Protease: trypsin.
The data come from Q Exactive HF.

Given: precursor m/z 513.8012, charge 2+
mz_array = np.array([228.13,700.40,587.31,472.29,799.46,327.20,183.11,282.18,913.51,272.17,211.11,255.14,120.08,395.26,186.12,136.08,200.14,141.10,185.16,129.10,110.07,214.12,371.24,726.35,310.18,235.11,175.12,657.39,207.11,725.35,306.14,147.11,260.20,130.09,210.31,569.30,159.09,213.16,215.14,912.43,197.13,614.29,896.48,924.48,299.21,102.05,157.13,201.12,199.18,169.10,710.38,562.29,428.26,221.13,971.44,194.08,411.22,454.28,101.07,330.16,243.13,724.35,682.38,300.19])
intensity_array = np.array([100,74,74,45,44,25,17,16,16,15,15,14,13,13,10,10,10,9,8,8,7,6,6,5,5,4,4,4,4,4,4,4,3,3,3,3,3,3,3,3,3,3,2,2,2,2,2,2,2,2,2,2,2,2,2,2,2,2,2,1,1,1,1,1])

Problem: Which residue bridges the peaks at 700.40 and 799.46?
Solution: Difference 99.06, in line with valine (V) (residue mass 99.07).

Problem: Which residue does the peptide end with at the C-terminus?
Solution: Arginine (R).

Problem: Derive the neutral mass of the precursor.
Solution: That works out to 1025.588 Da: (m/z − 1.00728) × 2.

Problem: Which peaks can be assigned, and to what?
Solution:
ion	m/z
y(1) +R	175.12
y(2) +P	272.17
y(3) +V	371.24
y(4) +T	472.29
y(5) +D	587.31
y(6) +I	700.40
y(7) +V	799.46
y(8) +N	913.51
b(2) +LN	228.13
b(3) +V	327.20
y(2)-NH3	255.14
y(4)-H2O	454.28
y(5)-H2O	569.30
y(6)-H2O	682.38
y(8)-NH3	896.48
b(2)-NH3	211.11
b(3)-NH3	310.18
a(2)	200.14
a(3)	299.21
int TV-H2O	183.11
int VI-CO	185.16
int NV-CO	186.12
int VP	197.13
int TV	201.12
int VI	213.16
int NV	214.12
int IDT	330.16

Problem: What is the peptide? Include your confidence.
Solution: LNVIDTVPR (99%)

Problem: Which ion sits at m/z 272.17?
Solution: Ion: y(2). m/z: 272.17. Corresponds to the last 2 residues (PR), charge 1+.

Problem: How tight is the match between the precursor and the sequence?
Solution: Error in ppm: +0.9 (calculated m/z 513.8007).